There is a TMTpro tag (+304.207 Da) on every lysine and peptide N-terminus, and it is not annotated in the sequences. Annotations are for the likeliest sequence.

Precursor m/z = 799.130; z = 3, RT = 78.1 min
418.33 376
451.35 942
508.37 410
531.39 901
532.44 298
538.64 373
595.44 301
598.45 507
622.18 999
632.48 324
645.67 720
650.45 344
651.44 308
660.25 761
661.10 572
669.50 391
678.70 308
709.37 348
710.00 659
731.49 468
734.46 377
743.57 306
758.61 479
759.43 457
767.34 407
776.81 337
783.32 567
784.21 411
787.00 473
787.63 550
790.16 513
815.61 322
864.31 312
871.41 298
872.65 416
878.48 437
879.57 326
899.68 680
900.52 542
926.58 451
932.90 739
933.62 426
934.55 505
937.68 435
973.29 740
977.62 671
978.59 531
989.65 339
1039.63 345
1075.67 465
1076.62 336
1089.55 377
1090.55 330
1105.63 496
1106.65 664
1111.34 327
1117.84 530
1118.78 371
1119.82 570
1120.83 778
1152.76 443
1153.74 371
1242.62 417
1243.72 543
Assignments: 878.48 y(7), 977.62 y(8) +V, 1106.65 y(9) +Q(deam), 1243.72 y(10) +H, 989.65 y(18) 2+, 418.33 b(1) +I, 531.39 b(2) +I, 926.58 b(7), 1039.63 b(8) +I, 1152.76 b(9) +I, 645.67 b(10) 2+ +H, 710.00 b(11) 2+ +Q(deam), 937.68 b(15) 2+, 1075.67 b(17) 2+ +YL, 1111.34 b(18) 2+ +A, 532.44 b(2) M+1, 978.59 y(8) M+1, 1153.74 b(9) M+1
Suggested sequence: IIPPGSGIIHQ(deam)VNLEYLAR
How sure: moderate, 80%
Could also be: IIPPGSGIIHQVN(deam)LEYLAR, very low, 10%
Source protein: Cytoplasmic aconitate hydratase (ACO1, P21399)
Measured neutral mass: 2394.368 Da

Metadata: Derived from Homo sapiens. Conditions of this sample: strain: HEK293T; material: cultured cells; extract: AHA-labelled newly synthesized proteins, streptavidin enrichment. Digestion was done with trypsin. How were the spectra acquired? On Orbitrap Fusion Lumos, using CID. The fragment scans are low resolution (about ±0.5 m/z).